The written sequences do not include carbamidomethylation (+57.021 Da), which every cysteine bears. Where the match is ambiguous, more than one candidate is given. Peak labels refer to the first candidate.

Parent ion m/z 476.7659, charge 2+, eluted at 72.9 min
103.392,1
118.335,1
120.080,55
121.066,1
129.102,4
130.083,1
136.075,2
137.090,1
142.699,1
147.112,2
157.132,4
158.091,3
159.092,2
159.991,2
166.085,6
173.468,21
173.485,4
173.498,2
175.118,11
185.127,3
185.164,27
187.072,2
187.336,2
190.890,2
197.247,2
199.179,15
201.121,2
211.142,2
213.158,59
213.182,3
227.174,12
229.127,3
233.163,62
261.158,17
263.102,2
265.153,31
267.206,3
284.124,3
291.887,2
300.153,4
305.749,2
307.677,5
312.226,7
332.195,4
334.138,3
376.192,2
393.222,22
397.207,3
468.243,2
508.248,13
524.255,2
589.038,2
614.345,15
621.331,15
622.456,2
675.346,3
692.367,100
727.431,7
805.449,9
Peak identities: 175.118: y1, 393.222: y3, 508.248: y4, 621.331: y5, 692.367: y6, 805.449: y7, 261.158: b2, 332.195: b3, 158.091: y1-17, 229.127: y2-17, 376.192: y3-17, 675.346: y6-17, 233.163: a2, 157.132: IA-28 internal, 185.127: IA internal, 263.102: DF internal, 300.153: ALD internal, 334.138: DFA internal, 120.080: imm(F)
Peptide: FIALDFAR 0.99
Mods: none | Calculated monoisotopic mass: 951.5178 Da | Precursor error: -0.6 ppm | Explained intensity: 56% | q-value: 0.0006 | Taxon: Labeo rohita | Observed mass: 951.517 Da | Stretches of unproven order: F6-A7

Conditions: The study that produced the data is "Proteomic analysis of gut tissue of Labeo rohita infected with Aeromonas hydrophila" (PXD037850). The sample material stems from Labeo rohita. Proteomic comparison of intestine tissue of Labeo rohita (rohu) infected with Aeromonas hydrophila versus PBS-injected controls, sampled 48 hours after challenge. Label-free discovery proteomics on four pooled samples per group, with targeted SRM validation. The peptides result from digestion with trypsin. Mass spectrometer Orbitrap Fusion, fragmentation HCD.